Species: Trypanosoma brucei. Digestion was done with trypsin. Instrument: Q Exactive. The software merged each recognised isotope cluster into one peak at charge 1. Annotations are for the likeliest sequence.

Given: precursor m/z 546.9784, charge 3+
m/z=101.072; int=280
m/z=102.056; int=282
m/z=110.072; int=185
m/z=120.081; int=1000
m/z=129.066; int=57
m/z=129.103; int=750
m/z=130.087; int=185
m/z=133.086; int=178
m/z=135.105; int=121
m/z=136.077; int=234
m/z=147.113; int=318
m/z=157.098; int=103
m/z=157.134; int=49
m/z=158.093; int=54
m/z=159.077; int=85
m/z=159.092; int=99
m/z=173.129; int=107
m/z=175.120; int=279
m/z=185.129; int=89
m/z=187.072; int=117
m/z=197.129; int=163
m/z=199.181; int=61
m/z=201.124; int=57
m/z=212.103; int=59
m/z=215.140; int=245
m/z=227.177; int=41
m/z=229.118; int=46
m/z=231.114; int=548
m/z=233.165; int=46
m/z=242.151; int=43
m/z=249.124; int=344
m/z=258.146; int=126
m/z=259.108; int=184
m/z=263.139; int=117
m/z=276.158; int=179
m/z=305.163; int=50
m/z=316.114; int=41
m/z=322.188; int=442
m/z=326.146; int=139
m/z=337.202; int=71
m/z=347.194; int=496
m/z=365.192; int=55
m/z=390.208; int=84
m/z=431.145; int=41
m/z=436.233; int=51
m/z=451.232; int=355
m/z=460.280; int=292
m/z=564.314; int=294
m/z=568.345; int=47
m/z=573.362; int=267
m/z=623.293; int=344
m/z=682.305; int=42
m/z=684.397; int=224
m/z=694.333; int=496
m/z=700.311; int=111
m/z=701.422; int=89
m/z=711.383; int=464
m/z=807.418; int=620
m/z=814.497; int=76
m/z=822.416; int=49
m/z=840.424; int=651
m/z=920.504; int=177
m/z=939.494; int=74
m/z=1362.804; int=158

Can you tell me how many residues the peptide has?
15 residues long.

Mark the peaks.
y1+ = 147.113; y2+ = 276.158; y3+ = 347.194; y4+ = 460.280; y5+ = 573.362; y6+ = 701.422; y7+ = 814.497; y10++ = 568.345; y13+ = 1362.804; y1-H2O+ = 129.103; y1-NH3+ = 130.087; y2-H2O+ = 258.146; y6-NH3+ = 684.397; b2-H2O+ = 259.108; b6-H2O+ = 623.293; b7-H2O+ = 694.333; b8-H2O+ = 807.418; b9-H2O+ = 920.504; a1+ = 102.056; a2+ = 249.124; internal-AL-CO = 157.134; internal-AL = 185.129; internal-LL-CO = 199.181; internal-LL = 227.177; internal-LQ = 242.151; internal-LHA = 322.188; internal-GGLH = 365.192; imm(Q) = 101.072; imm(H) = 110.072; imm(F) = 120.081

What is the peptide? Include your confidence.
  EFGGLHALLQLIAEK (99%)

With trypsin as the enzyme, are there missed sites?
None present.

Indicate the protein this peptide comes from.
Armadillo/beta-catenin-like repeat (Tb10.61.2450, Q388H0), residues 948 to 962.

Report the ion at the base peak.
m/z 120.081, ion imm(F), the immonium ion of phenylalanine.